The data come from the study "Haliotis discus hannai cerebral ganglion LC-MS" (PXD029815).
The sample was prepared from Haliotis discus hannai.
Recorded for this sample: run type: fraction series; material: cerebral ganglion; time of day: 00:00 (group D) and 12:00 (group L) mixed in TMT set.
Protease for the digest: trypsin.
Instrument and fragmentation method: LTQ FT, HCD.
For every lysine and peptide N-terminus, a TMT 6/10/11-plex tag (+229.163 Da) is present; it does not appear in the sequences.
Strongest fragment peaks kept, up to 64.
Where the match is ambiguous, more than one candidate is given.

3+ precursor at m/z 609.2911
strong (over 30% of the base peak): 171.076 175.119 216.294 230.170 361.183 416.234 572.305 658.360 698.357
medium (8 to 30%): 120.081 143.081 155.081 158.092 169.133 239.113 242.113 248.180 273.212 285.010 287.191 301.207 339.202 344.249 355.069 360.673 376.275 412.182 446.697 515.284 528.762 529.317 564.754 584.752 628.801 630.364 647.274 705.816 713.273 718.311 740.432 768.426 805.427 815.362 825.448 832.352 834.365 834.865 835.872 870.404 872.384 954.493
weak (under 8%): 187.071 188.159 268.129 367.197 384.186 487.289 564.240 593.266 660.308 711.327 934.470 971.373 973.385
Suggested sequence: ADIEFEGDGVHTER with a sodium ion in place of a proton (+21.982 Da) (unlocalised)
How sure: 90%
Neutral mass: 1824.851 Da
Peaks accounted for:
120.08,Imm-F
158.09,y1-NH3
175.12,y1
230.17,intact tag
273.21,a1
301.21,b1
416.23,b2
446.70,y8++
529.32,b3
584.75,y10++
630.36,a4
658.36,b4
698.36,y6
705.82,y12++
711.33,b11++
805.43,b5
934.47,b6